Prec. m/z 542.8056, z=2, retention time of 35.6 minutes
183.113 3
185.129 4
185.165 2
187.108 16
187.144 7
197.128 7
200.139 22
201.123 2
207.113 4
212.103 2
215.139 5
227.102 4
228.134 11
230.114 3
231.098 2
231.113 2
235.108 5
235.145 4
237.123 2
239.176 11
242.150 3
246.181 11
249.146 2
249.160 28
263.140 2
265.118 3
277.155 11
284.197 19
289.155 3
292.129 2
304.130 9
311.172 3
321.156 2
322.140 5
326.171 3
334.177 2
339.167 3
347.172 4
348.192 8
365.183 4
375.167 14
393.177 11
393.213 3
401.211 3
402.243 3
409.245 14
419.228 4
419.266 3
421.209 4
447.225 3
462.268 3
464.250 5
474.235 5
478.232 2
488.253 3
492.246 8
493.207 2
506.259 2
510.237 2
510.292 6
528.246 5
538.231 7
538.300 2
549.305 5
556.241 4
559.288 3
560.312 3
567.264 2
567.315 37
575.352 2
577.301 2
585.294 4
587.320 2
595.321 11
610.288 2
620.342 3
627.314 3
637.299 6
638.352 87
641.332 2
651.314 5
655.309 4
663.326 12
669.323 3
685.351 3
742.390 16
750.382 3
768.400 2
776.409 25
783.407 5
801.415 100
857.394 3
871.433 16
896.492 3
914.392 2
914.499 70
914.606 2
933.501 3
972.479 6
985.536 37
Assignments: 246.181 = y2 +VK, 409.245 = y3 +Y, 510.292 = y4 +T, 567.315 = y5 +G, 638.352 = y6 +A, 801.415 = y7 +Y, 401.211 = y7^2, 914.499 = y8 +L, 985.536 = y9 +A, 284.197 = b3 +VAL, 549.305 = y5-H2O, 620.342 = y6-H2O, 783.407 = y7-H2O, 896.492 = y8-H2O, 185.129 = int. AL, 207.113 = int. YA-CO, 212.103 = int. AGT-H2O, 230.114 = int. AGT, 235.108 = int. YA, 235.145 = int. YV-CO, 237.123 = int. TY-CO, 249.160 = int. LY-CO, 263.140 = int. YV, 265.118 = int. TY, 277.155 = int. LY, 292.129 = int. YAG, 304.130 = int. GTY-H2O, 322.140 = int. GTY, 348.192 = int. ALY, 393.177 = int. YAGT, 419.228 = int. ALYA, 421.209 = int. GTYV
Assignment: VALYAGTYVK
Reliability: 99%
Mods: none
Molecular formula: C52H81N11O14
Calculated monoisotopic mass: 1083.5964 Da
Precursor error: +0.2 ppm
Matched intensity: 60%
Cleavages seen: 8 of 9
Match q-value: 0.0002
Source protein: Glycosyl transferase (CT1882, Q8KBA7)
Position in protein: 3-12
Taxon: Chlorobaculum tepidum
Neutral mass: 1083.597 Da
Stretches of unproven order: V9-K10
Likely also present: LTEFGTVYR, charge 2, m/z 543.29; its peaks: 215.139 = b2, 538.300 = y4, 595.321 = y5, 742.390 = y6, 871.433 = y7, 972.479 = y8

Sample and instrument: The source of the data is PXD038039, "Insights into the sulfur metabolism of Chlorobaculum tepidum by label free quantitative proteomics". The sample was obtained from Chlorobaculum tepidum TLS. The sample: material: extracellular sulfur globules; time: 40 hours post incubation. The proteins had been digested by trypsin. Tandem mass spectra were obtained by HCD.